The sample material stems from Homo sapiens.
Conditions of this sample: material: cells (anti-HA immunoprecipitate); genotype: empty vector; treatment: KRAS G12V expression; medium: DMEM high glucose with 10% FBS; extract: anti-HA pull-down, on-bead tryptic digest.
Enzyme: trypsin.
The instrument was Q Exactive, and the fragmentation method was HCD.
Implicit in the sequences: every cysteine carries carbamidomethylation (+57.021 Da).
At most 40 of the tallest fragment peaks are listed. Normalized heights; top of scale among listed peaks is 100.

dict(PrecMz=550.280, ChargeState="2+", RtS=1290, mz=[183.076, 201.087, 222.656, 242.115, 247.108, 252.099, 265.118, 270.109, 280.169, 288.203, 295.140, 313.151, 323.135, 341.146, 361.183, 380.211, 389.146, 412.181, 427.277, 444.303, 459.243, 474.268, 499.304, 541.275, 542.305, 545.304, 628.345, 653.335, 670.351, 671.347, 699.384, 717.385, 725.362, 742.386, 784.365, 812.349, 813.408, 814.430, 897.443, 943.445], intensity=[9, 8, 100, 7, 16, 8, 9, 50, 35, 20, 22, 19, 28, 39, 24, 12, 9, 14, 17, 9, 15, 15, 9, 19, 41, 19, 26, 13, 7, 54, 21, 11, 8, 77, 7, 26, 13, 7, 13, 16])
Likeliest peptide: [Gln->pyro-Glu]-QASAAEDRIR (0.99)
Modifications: cyclisation to pyroglutamate on the N-terminus | Elemental formula: C44H74N16O17 | Calculated monoisotopic mass: 1098.5418 Da | Intensity explained: 54% | Bond coverage: 6 of 9 | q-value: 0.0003 | From protein: Lamin-B2 (LMNB2, Q03252) | Species: Homo sapiens
Interpreted peaks: y(2)+ (288.203); y(3)+ (444.303); y(6)++ (380.211); y(8)++ (459.243); b(2)+ (183.076); b(3)+ (270.109); b(4)+ (341.146); b(5)+ (412.181); b(8)+ (812.349); y(3)-NH3+ (427.277); y(4)-NH3+ (542.305); y(5)-NH3+ (671.347); y(6)-NH3+ (742.386); b(3)-H2O+ (252.099); b(4)-H2O+ (323.135); a(3)+ (242.115); a(4)+ (313.151); parent-H2O++ (541.275); int. AE (201.087)